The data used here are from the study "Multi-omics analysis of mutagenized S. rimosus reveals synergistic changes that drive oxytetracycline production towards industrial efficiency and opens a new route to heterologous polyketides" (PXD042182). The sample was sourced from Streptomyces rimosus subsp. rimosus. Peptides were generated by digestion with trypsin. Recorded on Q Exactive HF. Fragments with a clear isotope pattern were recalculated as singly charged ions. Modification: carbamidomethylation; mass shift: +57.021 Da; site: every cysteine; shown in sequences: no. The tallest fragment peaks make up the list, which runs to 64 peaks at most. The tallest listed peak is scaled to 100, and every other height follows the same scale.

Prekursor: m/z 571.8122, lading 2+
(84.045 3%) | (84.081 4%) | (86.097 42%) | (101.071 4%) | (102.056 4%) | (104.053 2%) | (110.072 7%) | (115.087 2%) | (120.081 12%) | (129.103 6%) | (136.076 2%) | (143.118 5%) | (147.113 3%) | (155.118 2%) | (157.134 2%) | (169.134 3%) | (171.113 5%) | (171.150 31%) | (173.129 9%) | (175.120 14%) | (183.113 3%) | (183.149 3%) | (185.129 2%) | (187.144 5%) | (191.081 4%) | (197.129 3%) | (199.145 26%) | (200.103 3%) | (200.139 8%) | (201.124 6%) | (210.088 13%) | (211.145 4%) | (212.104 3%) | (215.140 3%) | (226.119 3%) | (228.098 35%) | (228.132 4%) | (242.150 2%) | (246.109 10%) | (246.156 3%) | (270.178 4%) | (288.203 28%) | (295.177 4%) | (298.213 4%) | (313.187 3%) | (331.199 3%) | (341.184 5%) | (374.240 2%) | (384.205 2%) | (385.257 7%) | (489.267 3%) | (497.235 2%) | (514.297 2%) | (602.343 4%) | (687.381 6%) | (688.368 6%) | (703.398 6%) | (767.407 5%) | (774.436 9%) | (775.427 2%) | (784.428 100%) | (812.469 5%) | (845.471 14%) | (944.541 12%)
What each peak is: 86.097: imm. L/I | 143.118: GL-CO internal | 171.113: GL internal | 175.120: y(1) | 183.149: LP-CO internal | 187.144: TL-CO internal | 197.129: TL-H2O internal | 211.145: LP internal | 212.104: PN internal | 215.140: TL internal | 228.098: b(3)-H2O | 246.109: b(3) | 288.203: y(2) | 341.184: b(4)-H2O | 384.205: y(7)-NH3²⁺ | 497.235: PNGLD internal | 687.381: y(6) | 767.407: y(7)-NH3 | 784.428: y(7)
Best candidate: GSTLPNGLDLR (prob. 99%)
Modified residues: none; Theoretical neutral mass: 1141.6091 Da; Matched intensity: 51%; Bonds covered: 5 of 10; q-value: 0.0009; Protein match: Gamma-glutamyl phosphate reductase (proA3, A0ABY3ZBM5); Residues whose order the peaks leave open: G1-T3, N6-D9